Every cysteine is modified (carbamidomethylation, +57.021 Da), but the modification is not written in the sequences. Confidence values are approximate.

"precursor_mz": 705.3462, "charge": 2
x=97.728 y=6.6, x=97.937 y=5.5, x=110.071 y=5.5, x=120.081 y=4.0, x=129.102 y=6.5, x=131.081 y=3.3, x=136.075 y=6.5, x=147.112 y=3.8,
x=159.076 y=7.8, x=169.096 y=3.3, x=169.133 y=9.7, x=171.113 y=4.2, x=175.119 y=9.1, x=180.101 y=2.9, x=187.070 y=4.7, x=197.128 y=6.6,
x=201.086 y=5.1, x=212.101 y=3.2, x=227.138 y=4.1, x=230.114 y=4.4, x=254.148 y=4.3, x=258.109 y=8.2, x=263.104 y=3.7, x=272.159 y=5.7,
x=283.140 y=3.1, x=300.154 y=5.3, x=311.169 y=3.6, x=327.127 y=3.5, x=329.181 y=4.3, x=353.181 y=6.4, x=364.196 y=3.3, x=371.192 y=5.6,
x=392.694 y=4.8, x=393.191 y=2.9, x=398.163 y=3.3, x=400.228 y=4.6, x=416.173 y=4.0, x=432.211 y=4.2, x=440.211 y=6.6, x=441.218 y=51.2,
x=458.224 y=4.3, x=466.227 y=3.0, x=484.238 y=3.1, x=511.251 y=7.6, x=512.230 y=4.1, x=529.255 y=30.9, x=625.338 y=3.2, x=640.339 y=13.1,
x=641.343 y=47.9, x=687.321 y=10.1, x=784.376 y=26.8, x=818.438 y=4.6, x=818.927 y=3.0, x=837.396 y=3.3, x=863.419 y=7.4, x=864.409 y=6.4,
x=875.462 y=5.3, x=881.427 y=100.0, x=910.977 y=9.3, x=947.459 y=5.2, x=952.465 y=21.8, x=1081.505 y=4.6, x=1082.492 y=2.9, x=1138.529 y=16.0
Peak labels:
mz,ion
131.081,a2
159.076,b2
169.096,AP internal
171.113,LG internal
175.119,y1
187.070,GE internal
201.086,EA internal
254.148,b3-H2O
258.109,GEA internal
272.159,b3
300.154,LGE internal
311.169,b4-H2O
329.181,b4
353.181,PPGT internal
371.192,ALGE internal
392.694,y7(2+)
440.211,b5-H2O
441.218,y8(2+)
458.224,b5
511.251,b6-H2O
512.230,y4-NH3
529.255,b6
687.321,y6
784.376,y7
863.419,b10-H2O
864.409,y8-NH3
881.427,b10
952.465,y9
1081.505,y10
1138.529,y11
Possible sequences:
  SALGEAPPGTPPCR (confidence 99%)
Precursor error: +0.7 ppm; Residues the ladder does not order: S1-A2, G9-T10, P11-C13

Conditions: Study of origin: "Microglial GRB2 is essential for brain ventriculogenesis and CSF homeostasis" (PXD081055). organism=Mus musculus. Whole brain lysed in RIPA, reduced, alkylated, chloroform/methanol precipitated, LysC/trypsin digested, C18 desalted; nanoLC (nanoACQUITY C18, 180 min gradient) on Q Exactive Plus, data-dependent top-20 HCD, label-free quantification. Protein digestion was performed with trypsin. Instrument used: Q Exactive Plus. Fragmentation used: HCD.